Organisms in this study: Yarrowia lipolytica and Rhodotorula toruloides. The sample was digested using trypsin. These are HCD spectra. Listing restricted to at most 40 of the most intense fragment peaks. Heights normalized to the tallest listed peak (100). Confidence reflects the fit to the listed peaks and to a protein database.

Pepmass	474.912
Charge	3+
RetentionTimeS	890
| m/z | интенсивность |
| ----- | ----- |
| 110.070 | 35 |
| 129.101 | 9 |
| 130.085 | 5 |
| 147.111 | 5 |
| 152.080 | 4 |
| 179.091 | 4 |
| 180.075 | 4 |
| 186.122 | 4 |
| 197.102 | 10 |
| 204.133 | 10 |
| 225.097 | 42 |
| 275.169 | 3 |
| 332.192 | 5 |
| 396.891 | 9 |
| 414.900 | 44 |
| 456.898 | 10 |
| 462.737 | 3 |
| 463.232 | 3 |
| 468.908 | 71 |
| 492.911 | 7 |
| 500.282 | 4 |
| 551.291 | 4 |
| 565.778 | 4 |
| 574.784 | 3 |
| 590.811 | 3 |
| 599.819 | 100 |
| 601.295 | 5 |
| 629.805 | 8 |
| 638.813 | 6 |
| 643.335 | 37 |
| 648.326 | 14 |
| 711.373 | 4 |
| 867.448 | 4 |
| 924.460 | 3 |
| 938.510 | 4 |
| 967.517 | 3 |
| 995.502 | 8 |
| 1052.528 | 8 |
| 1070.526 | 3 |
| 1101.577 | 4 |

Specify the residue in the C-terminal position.
K = lysine.

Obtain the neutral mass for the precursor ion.
1421.714 Da, i.e. (m/z − 1.00728) × 3.

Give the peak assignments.
y_1 +K 147.111, y_2 +G 204.133, y_3 +A 275.169, y_4 +G 332.192, y_6 +PA 500.282, y_8 +PN 711.373, y_10 +AR 938.510, y_11 +Y 1101.577, y_11^2+ 551.291, y_12^2+ +P 599.819, y_13^2+ +S 643.335, b_2 +HS 225.097, b_11^2+ 574.784, b_13^2+ +AG 638.813, y_1-H2O 129.101, y_1-NH3 130.085, y_2-H2O 186.122, b_11-H2O^2+ 565.778, b_12-H2O^2+ 601.295, b_13-H2O^2+ 629.805, a_2 197.102, precursor-H2O^3+ 468.908, H immonium 110.070

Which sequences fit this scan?
* HSPYARPNPAGAGK: 0.99

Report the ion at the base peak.
m/z 599.819 is y_12^2+: the last 12 residues (PYARPNPAGAGK), charge 2+.

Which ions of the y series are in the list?
y1, y2, y3, y4, y6, y8, y10, y11, y12 and y13.